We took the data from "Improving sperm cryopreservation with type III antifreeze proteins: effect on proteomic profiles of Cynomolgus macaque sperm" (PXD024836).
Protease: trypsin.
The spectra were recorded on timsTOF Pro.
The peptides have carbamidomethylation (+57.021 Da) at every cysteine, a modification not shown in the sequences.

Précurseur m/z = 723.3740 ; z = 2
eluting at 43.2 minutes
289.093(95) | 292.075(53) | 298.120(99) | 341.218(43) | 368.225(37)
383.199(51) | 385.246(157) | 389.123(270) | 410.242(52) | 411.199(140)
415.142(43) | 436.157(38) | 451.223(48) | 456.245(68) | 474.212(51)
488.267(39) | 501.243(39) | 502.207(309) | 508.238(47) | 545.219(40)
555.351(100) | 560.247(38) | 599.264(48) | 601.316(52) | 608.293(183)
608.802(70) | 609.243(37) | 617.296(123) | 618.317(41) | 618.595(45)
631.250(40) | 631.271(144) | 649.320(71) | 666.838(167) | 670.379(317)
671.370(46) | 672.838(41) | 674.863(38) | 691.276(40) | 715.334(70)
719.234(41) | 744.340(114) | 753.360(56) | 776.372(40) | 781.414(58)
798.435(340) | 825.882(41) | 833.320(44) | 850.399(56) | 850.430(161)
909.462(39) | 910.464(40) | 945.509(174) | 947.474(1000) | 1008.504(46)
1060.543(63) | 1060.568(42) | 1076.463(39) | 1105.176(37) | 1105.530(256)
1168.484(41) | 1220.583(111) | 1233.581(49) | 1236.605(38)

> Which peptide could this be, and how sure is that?
#1 LVQCFQN(deam)GLPLR: confident

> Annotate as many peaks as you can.
798.435	y7+
670.379	y6+
1105.530	y9+
945.509	y8+
666.838	y11++
385.246	y3+
631.271	b5-NH3+
617.296	y10++
555.351	y5+
608.802	y10-NH3++
781.414	y7-NH3+
1233.581	y10+
341.218	b3+
776.372	b6+
501.243	b4+
436.157	internal QCF
368.225	y3-NH3+

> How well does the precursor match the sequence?
Calculated m/z 723.3821 implies an error of -11.2 ppm.